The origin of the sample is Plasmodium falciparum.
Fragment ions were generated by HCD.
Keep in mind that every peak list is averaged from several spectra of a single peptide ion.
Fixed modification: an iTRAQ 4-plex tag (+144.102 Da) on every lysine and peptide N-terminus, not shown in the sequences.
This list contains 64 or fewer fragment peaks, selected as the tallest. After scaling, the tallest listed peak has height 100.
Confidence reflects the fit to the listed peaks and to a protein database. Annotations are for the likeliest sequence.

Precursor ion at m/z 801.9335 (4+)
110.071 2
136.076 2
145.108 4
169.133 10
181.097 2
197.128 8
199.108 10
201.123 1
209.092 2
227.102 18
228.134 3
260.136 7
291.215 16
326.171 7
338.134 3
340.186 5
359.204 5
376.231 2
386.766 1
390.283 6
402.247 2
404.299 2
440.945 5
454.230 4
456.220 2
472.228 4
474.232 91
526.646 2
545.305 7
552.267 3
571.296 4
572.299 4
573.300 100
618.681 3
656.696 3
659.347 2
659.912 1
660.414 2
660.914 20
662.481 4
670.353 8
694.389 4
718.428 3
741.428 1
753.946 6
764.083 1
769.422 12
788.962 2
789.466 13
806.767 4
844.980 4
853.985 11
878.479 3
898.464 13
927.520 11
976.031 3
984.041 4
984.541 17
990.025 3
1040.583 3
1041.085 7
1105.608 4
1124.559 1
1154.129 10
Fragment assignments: 291.215 y1 +K, 390.283 y2 +V, 662.481 y3 +K, 660.914 y7^2, 440.945 y7^3, 718.428 y8^2 +D, 753.946 y9^2 +A, 789.466 y10^2 +A, 526.646 y10^3, 853.985 y11^2 +E, 927.520 y12^2 +F, 618.681 y12^3, 984.541 y13^2 +N, 656.696 y13^3, 1041.085 y14^2 +I, 694.389 y14^3, 1105.608 y15^2 +E, 1154.129 y16^2 +P, 260.136 b1 +D, 359.204 b2 +V, 474.232 b3 +D, 573.300 b4 +V, 670.353 b5 +P, 769.422 b6 +V, 898.464 b7 +E, 1124.559 b9 +PE, 844.980 y11-18^2, 976.031 y13-17^2, 456.220 b3-18, 545.305 a4, 741.428 a6, 169.133 internal VP-28, 197.128 internal VP, 199.108 internal EP-28, 209.092 internal EP-18, 227.102 internal EP, 228.134 internal IN, 326.171 internal PVE, 340.186 internal PEI, 402.247 internal KE, 454.230 internal PEIN, 552.267 internal PVEPE, 659.347 internal KEEQ, 145.108 tag ion
Match: DVDVPVEPEINFEAADKEEQKVK - 0.99
Mods: only the fixed ones | Calculated mass: 3203.7049 Da | Stretches of unproven order: K17-Q20